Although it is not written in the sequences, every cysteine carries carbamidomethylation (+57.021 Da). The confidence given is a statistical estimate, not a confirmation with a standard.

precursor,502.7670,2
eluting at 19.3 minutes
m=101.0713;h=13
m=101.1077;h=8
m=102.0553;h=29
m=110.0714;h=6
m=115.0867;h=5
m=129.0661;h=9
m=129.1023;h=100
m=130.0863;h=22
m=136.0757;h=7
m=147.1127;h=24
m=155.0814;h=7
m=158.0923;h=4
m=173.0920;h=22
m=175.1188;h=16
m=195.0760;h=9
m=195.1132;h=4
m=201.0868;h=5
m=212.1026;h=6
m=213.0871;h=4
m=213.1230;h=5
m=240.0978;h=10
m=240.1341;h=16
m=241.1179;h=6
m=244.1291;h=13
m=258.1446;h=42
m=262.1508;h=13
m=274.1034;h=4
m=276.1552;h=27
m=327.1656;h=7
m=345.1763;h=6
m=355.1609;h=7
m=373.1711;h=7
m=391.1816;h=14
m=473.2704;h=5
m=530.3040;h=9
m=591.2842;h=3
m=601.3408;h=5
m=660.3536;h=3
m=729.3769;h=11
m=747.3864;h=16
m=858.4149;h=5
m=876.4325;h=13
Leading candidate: KESGVIDEK - almost certain, 99%
PTMs: none; Calculated monoisotopic mass: 1003.5186 Da; Matched intensity: 68%; Backbone bonds with an ion: 6 of 8; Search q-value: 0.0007; Observed mass: 1003.519 Da
Annotation:
a1: 101.1077
imm E: 102.0553
y1-H2O: 129.1023
y1-NH3: 130.0863
y1: 147.1127
b2-H2O: 240.1341
b2-NH3: 241.1179
internal SGV: 244.1291
b2: 258.1446
internal ESG: 274.1034
y2: 276.1552
b3-H2O: 327.1656
b3: 345.1763
y3-H2O: 373.1711
y3: 391.1816
y6: 660.3536
b7: 729.3769
y7: 747.3864
b8: 858.4149
y8: 876.4325

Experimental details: The sample was prepared from Synechococcus elongatus PCC 7942 = FACHB-805. Recorded for this sample: strain: PCC 7942; material: isolated thylakoid membranes; genotype: wild type; medium: BG11; treatment: growth light (40 µmol photons m-2 s-1); time: 14 days. Protease for the digest: trypsin. Measurements were performed with Q Exactive as the instrument.